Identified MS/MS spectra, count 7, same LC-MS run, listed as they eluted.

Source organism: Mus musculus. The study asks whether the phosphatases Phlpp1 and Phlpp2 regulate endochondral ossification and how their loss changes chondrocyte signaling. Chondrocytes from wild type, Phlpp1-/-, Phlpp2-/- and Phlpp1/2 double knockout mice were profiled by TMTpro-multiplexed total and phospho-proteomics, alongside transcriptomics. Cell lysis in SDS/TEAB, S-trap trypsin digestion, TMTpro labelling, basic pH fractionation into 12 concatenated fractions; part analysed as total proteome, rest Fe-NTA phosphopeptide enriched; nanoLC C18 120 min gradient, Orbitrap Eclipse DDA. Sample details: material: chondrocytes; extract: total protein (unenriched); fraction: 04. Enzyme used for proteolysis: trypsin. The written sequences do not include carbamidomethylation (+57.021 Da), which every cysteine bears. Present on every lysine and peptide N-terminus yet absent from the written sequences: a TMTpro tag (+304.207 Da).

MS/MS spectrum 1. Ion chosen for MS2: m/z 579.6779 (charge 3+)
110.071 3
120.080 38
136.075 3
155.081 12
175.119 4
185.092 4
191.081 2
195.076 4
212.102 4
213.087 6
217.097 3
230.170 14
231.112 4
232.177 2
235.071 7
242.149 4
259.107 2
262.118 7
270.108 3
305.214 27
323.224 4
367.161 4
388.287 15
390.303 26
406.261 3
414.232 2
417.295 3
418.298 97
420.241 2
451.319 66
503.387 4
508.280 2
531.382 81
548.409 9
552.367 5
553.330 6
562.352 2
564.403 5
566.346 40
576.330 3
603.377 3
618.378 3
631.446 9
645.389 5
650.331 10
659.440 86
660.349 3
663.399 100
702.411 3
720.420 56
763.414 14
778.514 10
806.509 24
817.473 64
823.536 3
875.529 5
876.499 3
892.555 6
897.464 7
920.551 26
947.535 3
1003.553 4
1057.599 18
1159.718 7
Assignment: IIQFNPGPDK (confident, 99%)
Elemental formula: C68[13C]14H131N15[15N]4O21 | Measured neutral mass: 1736.012 Da
Annotated peaks:
110.071 3 unassigned
120.080 38 F immonium
136.075 3 unassigned
155.081 12 int PG
175.119 4 unassigned
185.092 4 int PD-CO
191.081 2 unassigned
195.076 4 unassigned
212.102 4 int NP
213.087 6 int PD
217.097 3 unassigned
230.170 14 unassigned
231.112 4 unassigned
232.177 2 unassigned
235.071 7 unassigned
242.149 4 int IQ
259.107 2 unassigned
262.118 7 int FN
270.108 3 int GPD
305.214 27 intact tag
323.224 4 unassigned
367.161 4 int PGPD
388.287 15 unassigned
390.303 26 a1
406.261 3 unassigned
414.232 2 unassigned
417.295 3 unassigned
418.298 97 b1
420.241 2 unassigned
451.319 66 y1
503.387 4 a2
508.280 2 unassigned
531.382 81 b2
548.409 9 unassigned
552.367 5 unassigned
553.330 6 unassigned
562.352 2 unassigned
564.403 5 unassigned
566.346 40 y2
576.330 3 unassigned
603.377 3 unassigned
618.378 3 unassigned
631.446 9 a3
645.389 5 y3-H2O
650.331 10 unassigned
659.440 86 b3
660.349 3 unassigned
663.399 100 y3
702.411 3 y4-H2O
720.420 56 y4
763.414 14 unassigned
778.514 10 a4
806.509 24 b4
817.473 64 y5
823.536 3 unassigned
875.529 5 unassigned
876.499 3 unassigned
892.555 6 a5
897.464 7 unassigned
920.551 26 b5
947.535 3 unassigned
1003.553 4 unassigned
1057.599 18 b7-NH3
1159.718 7 unassigned

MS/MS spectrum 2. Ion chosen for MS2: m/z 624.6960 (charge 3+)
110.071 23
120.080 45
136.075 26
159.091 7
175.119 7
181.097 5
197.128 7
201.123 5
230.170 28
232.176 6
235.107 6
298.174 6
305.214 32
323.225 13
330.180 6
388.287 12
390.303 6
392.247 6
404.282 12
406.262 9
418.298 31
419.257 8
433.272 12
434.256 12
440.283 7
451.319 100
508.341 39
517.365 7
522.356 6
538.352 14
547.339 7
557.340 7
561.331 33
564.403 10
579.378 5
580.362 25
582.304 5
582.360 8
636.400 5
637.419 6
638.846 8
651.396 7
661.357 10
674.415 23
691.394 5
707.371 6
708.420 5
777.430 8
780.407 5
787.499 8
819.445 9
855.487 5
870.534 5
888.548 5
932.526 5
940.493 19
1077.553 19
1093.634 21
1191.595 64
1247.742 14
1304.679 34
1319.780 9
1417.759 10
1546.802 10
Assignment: QQILTEFQEK (confident, 99%)
Elemental formula: C72[13C]14H140N16[15N]4O25 | Measured neutral mass: 1871.066 Da
Annotated peaks:
110.071 23 unassigned
120.080 45 F immonium
136.075 26 unassigned
159.091 7 unassigned
175.119 7 unassigned
181.097 5 unassigned
197.128 7 unassigned
201.123 5 unassigned
230.170 28 unassigned
232.176 6 unassigned
235.107 6 unassigned
298.174 6 unassigned
305.214 32 intact tag
323.225 13 unassigned
330.180 6 unassigned
388.287 12 unassigned
390.303 6 unassigned
392.247 6 unassigned
404.282 12 unassigned
406.262 9 unassigned
418.298 31 unassigned
419.257 8 unassigned
433.272 12 b1
434.256 12 unassigned
440.283 7 unassigned
451.319 100 y1
508.341 39 unassigned
517.365 7 unassigned
522.356 6 unassigned
538.352 14 unassigned
547.339 7 unassigned
557.340 7 unassigned
561.331 33 b2
564.403 10 unassigned
579.378 5 unassigned
580.362 25 y2
582.304 5 unassigned
582.360 8 unassigned
636.400 5 unassigned
637.419 6 unassigned
638.846 8 unassigned
651.396 7 unassigned
661.357 10 unassigned
674.415 23 b3
691.394 5 y3-NH3
707.371 6 unassigned
708.420 5 y3
777.430 8 unassigned
780.407 5 unassigned
787.499 8 b4
819.445 9 unassigned
855.487 5 y4
870.534 5 b5-H2O
888.548 5 b5
932.526 5 unassigned
940.493 19 unassigned
1077.553 19 unassigned
1093.634 21 unassigned
1191.595 64 unassigned
1247.742 14 unassigned
1304.679 34 unassigned
1319.780 9 unassigned
1417.759 10 unassigned
1546.802 10 unassigned

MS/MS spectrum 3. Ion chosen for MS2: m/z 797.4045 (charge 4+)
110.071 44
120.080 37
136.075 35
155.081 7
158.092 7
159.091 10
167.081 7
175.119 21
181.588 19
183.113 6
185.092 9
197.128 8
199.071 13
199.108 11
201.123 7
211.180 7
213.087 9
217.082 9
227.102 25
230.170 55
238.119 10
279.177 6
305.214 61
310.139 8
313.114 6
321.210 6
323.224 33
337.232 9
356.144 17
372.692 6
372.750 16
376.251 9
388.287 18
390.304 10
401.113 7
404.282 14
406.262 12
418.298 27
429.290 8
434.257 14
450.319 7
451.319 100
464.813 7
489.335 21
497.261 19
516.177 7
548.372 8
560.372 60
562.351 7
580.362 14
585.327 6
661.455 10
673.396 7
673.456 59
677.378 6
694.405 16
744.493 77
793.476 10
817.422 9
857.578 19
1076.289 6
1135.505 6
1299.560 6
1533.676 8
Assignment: LAALALASSENSSTPEECEEVNEK (fairly confident, 90%)
Elemental formula: C121[13C]14H222N30[15N]4O51S | Measured neutral mass: 3185.589 Da
Annotated peaks:
110.071 44 unassigned
120.080 37 unassigned
136.075 35 unassigned
155.081 7 unassigned
158.092 7 unassigned
159.091 10 unassigned
167.081 7 unassigned
175.119 21 unassigned
181.588 19 unassigned
183.113 6 unassigned
185.092 9 unassigned
197.128 8 unassigned
199.071 13 unassigned
199.108 11 unassigned
201.123 7 unassigned
211.180 7 unassigned
213.087 9 unassigned
217.082 9 unassigned
227.102 25 unassigned
230.170 55 unassigned
238.119 10 unassigned
279.177 6 unassigned
305.214 61 intact tag
310.139 8 unassigned
313.114 6 unassigned
321.210 6 unassigned
323.224 33 unassigned
337.232 9 unassigned
356.144 17 int PEE
372.692 6 unassigned
372.750 16 unassigned
376.251 9 unassigned
388.287 18 unassigned
390.304 10 a1
401.113 7 unassigned
404.282 14 unassigned
406.262 12 unassigned
418.298 27 b1
429.290 8 unassigned
434.257 14 unassigned
450.319 7 unassigned
451.319 100 y1
464.813 7 unassigned
489.335 21 b2
497.261 19 unassigned
516.177 7 int PEEC
548.372 8 unassigned
560.372 60 b3
562.351 7 y2-H2O
580.362 14 y2
585.327 6 unassigned
661.455 10 unassigned
673.396 7 unassigned
673.456 59 b4
677.378 6 y3-NH3
694.405 16 y3
744.493 77 b5
793.476 10 y4
817.422 9 unassigned
857.578 19 b6
1076.289 6 unassigned
1135.505 6 unassigned
1299.560 6 unassigned
1533.676 8 unassigned

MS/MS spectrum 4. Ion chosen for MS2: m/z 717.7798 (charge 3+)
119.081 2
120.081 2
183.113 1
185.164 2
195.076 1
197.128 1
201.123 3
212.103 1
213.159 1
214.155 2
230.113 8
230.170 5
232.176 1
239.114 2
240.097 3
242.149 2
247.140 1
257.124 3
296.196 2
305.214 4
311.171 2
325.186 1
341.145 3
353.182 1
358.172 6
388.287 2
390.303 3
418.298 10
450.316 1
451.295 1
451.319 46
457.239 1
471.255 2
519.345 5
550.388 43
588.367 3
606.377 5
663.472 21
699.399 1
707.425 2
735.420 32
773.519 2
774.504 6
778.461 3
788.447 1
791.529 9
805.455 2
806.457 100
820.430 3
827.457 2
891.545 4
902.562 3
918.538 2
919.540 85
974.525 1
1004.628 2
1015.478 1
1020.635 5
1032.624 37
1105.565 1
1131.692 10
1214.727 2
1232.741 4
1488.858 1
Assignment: ITSEALLVTQQLVK (confident, 99%)
Elemental formula: C85[13C]14H173N19[15N]4O28 | Measured neutral mass: 2150.318 Da
Annotated peaks:
119.081 2 unassigned
120.081 2 unassigned
183.113 1 int VT-H2O
185.164 2 int LV-CO
195.076 1 unassigned
197.128 1 unassigned
201.123 3 int VT
212.103 1 int TQ-H2O
213.159 1 int LV
214.155 2 int QL-CO
230.113 8 int TQ
230.170 5 unassigned
232.176 1 unassigned
239.114 2 unassigned
240.097 3 unassigned
242.149 2 int QL
247.140 1 unassigned
257.124 3 int QQ
296.196 2 unassigned
305.214 4 intact tag
311.171 2 unassigned
325.186 1 unassigned
341.145 3 unassigned
353.182 1 unassigned
358.172 6 int TQQ
388.287 2 unassigned
390.303 3 a1
418.298 10 b1
450.316 1 unassigned
451.295 1 unassigned
451.319 46 y1
457.239 1 int VTQQ
471.255 2 int TQQL
519.345 5 b2
550.388 43 y2
588.367 3 b3-H2O
606.377 5 b3
663.472 21 y3
699.399 1 unassigned
707.425 2 a4
735.420 32 b4
773.519 2 y4-H2O
774.504 6 y4-NH3
778.461 3 a5
788.447 1 b5-H2O
791.529 9 y4
805.455 2 unassigned
806.457 100 b5
820.430 3 unassigned
827.457 2 unassigned
891.545 4 a6
902.562 3 y5-NH3
918.538 2 unassigned
919.540 85 b6
974.525 1 unassigned
1004.628 2 a7
1015.478 1 unassigned
1020.635 5 y6
1032.624 37 b7
1105.565 1 unassigned
1131.692 10 b8
1214.727 2 b9-H2O
1232.741 4 b9
1488.858 1 b11

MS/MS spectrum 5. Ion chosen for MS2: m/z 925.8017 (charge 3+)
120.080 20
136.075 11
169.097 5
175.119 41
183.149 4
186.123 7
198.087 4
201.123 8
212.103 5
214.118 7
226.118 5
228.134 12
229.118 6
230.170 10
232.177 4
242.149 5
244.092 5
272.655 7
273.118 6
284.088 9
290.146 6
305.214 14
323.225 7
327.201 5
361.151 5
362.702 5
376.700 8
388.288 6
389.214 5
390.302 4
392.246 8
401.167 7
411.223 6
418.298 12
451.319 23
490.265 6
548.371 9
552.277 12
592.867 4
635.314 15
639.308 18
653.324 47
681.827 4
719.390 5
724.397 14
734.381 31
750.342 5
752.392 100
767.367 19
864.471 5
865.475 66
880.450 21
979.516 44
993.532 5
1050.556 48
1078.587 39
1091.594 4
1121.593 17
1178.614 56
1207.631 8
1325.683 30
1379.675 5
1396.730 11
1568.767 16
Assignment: SCTVLNVEGDAFGAGLLQSYVDR (confident, 99%)
Elemental formula: C114[13C]7H192N30[15N]2O40S | Measured neutral mass: 2774.383 Da
Annotated peaks:
120.080 20 F immonium
136.075 11 Y immonium
169.097 5 unassigned
175.119 41 y1
183.149 4 unassigned
186.123 7 int NV-CO
198.087 4 unassigned
201.123 8 int TV
212.103 5 unassigned
214.118 7 int NV
226.118 5 unassigned
228.134 12 int LN
229.118 6 int VE
230.170 10 unassigned
232.177 4 unassigned
242.149 5 int LQ
244.092 5 int GDA
272.655 7 unassigned
273.118 6 y2-NH3
284.088 9 unassigned
290.146 6 y2
305.214 14 intact tag
323.225 7 unassigned
327.201 5 int VLN
361.151 5 int CTV
362.702 5 unassigned
376.700 8 unassigned
388.288 6 unassigned
389.214 5 y3
390.302 4 unassigned
392.246 8 b1
401.167 7 int VEGD
411.223 6 unassigned
418.298 12 unassigned
451.319 23 unassigned
490.265 6 unassigned
548.371 9 unassigned
552.277 12 b2
592.867 4 unassigned
635.314 15 b3-H2O
639.308 18 y5
653.324 47 b3
681.827 4 unassigned
719.390 5 unassigned
724.397 14 a4
734.381 31 b4-H2O
750.342 5 y6-NH3
752.392 100 b4
767.367 19 y6
864.471 5 unassigned
865.475 66 b5
880.450 21 y7
979.516 44 b6
993.532 5 y8
1050.556 48 y9
1078.587 39 b7
1091.594 4 unassigned
1121.593 17 y10
1178.614 56 y11
1207.631 8 b8
1325.683 30 y12
1379.675 5 b10
1396.730 11 y13
1568.767 16 y15

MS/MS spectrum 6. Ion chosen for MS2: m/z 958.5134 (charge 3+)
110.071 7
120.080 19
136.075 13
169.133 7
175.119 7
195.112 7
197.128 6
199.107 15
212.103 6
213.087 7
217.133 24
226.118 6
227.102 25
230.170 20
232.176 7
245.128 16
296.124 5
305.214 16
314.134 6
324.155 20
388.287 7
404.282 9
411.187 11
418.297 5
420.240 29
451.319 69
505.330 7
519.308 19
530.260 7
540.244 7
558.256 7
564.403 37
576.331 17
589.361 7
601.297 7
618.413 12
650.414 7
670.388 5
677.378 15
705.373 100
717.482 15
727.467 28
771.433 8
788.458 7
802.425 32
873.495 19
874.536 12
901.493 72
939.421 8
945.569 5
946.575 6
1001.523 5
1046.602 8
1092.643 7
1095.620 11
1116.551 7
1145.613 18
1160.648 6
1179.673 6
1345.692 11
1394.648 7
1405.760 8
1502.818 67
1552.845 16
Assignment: DVGEPVPFPEPPESFAFYIK (confident, 99%)
Elemental formula: C126[13C]14H203N23[15N]4O37 | Measured neutral mass: 2872.518 Da
Annotated peaks:
110.071 7 unassigned
120.080 19 F immonium
136.075 13 Y immonium
169.133 7 int PV-CO
175.119 7 unassigned
195.112 7 int PP
197.128 6 int PV
199.107 15 int EP-CO
212.103 6 unassigned
213.087 7 unassigned
217.133 24 int PF-CO
226.118 6 unassigned
227.102 25 int EP
230.170 20 unassigned
232.176 7 unassigned
245.128 16 int PF
296.124 5 int PES-H2O
305.214 16 intact tag
314.134 6 int PES
324.155 20 int PEP
388.287 7 unassigned
404.282 9 unassigned
411.187 11 int PPES
418.297 5 unassigned
420.240 29 b1
451.319 69 y1
505.330 7 unassigned
519.308 19 b2
530.260 7 unassigned
540.244 7 unassigned
558.256 7 int PPESF
564.403 37 y2
576.331 17 b3
589.361 7 unassigned
601.297 7 unassigned
618.413 12 unassigned
650.414 7 unassigned
670.388 5 unassigned
677.378 15 a4
705.373 100 b4
717.482 15 unassigned
727.467 28 y3
771.433 8 unassigned
788.458 7 unassigned
802.425 32 b5
873.495 19 a6
874.536 12 y4
901.493 72 b6
939.421 8 unassigned
945.569 5 y5
946.575 6 y5+i
1001.523 5 unassigned
1046.602 8 unassigned
1092.643 7 y6
1095.620 11 unassigned
1116.551 7 unassigned
1145.613 18 b8
1160.648 6 unassigned
1179.673 6 y7
1345.692 11 unassigned
1394.648 7 unassigned
1405.760 8 y9
1502.818 67 y10
1552.845 16 unassigned

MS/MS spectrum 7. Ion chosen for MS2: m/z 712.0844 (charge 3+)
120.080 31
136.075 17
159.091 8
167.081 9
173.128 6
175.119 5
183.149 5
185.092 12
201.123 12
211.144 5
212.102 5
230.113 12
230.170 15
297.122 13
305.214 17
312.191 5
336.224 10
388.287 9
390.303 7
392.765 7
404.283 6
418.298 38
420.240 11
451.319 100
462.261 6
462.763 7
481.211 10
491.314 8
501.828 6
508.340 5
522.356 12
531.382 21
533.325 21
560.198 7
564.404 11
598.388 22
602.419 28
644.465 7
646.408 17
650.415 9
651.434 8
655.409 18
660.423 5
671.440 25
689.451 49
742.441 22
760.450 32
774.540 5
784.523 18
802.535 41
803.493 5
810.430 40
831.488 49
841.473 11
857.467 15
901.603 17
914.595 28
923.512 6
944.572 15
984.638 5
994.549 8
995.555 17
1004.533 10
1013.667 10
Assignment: ILASLVTQFDSGFK (confident, 99%)
Elemental formula: C87[13C]14H162N18[15N]4O27 | Measured neutral mass: 2133.231 Da
Annotated peaks:
120.080 31 F immonium
136.075 17 unassigned
159.091 8 unassigned
167.081 9 unassigned
173.128 6 int SL-CO
175.119 5 unassigned
183.149 5 unassigned
185.092 12 unassigned
201.123 12 int SL
211.144 5 unassigned
212.102 5 int TQ-H2O
230.113 12 int TQ
230.170 15 unassigned
297.122 13 unassigned
305.214 17 intact tag
312.191 5 unassigned
336.224 10 unassigned
388.287 9 unassigned
390.303 7 a1
392.765 7 unassigned
404.283 6 unassigned
418.298 38 b1
420.240 11 unassigned
451.319 100 y1
462.261 6 unassigned
462.763 7 unassigned
481.211 10 unassigned
491.314 8 unassigned
501.828 6 unassigned
508.340 5 unassigned
522.356 12 unassigned
531.382 21 b2
533.325 21 unassigned
560.198 7 unassigned
564.404 11 unassigned
598.388 22 y2
602.419 28 b3
644.465 7 unassigned
646.408 17 unassigned
650.415 9 unassigned
651.434 8 unassigned
655.409 18 y3
660.423 5 unassigned
671.440 25 b4-H2O
689.451 49 b4
742.441 22 y4
760.450 32 unassigned
774.540 5 a5
784.523 18 b5-H2O
802.535 41 b5
803.493 5 unassigned
810.430 40 unassigned
831.488 49 unassigned
841.473 11 unassigned
857.467 15 y5
901.603 17 b6
914.595 28 unassigned
923.512 6 unassigned
944.572 15 unassigned
984.638 5 b7-H2O
994.549 8 unassigned
995.555 17 unassigned
1004.533 10 y6
1013.667 10 unassigned